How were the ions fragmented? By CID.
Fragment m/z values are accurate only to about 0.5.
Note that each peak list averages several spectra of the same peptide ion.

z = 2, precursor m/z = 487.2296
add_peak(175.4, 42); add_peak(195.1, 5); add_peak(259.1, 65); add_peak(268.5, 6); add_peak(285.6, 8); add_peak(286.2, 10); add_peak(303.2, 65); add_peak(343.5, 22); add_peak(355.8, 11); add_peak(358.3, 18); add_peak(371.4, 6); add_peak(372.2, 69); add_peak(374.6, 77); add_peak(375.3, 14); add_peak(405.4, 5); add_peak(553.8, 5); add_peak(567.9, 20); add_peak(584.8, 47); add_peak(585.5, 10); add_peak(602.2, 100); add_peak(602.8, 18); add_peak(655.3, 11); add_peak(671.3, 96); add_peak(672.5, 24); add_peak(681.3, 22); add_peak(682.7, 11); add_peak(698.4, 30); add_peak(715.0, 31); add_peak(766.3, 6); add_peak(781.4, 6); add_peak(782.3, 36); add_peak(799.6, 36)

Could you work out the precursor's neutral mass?
Mass (neutral) 972.445 Da, computed as (m/z − 1.00728) × 2.

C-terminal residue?
R, that is, arginine.

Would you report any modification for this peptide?
Yes, this peptide has cyclisation to pyroglutamate on Q1 and oxidation on M2.

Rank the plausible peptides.
Q[Gln->pyro-Glu]M[Oxidation]LNNAQR
Match confidence: 98%
Could also be: none

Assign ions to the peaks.
175.4 y1; 259.1 b2; 286.2 y2-NH3; 303.2 y2; 358.3 y6^2+; 372.2 b3; 602.2 y5; 671.3 b6; 781.4 b7-H2O; 799.6 b7

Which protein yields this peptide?
D-tagatose-1,6-bisphosphate aldolase subunit GatY (gatY, P0C8J6), residues 8 to 15.

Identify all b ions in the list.
b2, b3, b6 and b7.

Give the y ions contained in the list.
y1, y2, y5 and y6.

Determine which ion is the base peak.
m/z 602.2 is due to y5, that is, the last 5 residues (NNAQR), charge 1+.